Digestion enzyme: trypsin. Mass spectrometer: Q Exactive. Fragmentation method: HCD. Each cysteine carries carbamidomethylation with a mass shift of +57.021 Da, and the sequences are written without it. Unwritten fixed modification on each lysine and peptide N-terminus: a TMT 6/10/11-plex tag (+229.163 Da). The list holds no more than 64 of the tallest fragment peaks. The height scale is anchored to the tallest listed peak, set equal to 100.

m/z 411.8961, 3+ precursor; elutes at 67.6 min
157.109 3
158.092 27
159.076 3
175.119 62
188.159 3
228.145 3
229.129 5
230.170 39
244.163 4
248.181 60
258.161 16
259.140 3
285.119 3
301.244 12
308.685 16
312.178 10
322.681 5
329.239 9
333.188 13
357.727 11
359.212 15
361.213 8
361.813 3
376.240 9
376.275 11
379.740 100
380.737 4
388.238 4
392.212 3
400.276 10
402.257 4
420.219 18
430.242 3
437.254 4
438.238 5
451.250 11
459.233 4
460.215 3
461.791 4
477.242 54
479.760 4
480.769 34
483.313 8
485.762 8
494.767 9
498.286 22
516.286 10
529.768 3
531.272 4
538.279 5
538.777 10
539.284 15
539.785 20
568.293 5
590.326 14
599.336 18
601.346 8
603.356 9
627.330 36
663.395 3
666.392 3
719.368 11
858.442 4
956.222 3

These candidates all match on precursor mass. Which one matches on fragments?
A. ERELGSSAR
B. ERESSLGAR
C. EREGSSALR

A, sequence ERELGSSAR. For the b and y ions, the match counts are 12 for A, 8 for B and 7 for C.

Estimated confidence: 0.99
Annotated peaks:
  175.12 y_1
  333.19 y_3
  420.22 y_4
  477.24 y_5
  590.33 y_6
  719.37 y_7
  438.24 y_8(2+)
  359.21 b_1
  258.16 b_2(2+)
  322.68 b_3(2+)
  451.25 b_6(2+)
  494.77 b_7(2+)
  157.11 y_1-H2O
  158.09 y_1-NH3
  228.15 y_2-H2O
  229.13 y_2-NH3
  459.23 y_5-H2O
  460.22 y_5-NH3
  858.44 y_8-NH3
  498.29 b_2-NH3
  627.33 b_3-NH3
  485.76 b_7-H2O(2+)
  159.08 SA internal
  230.17 cleaved tag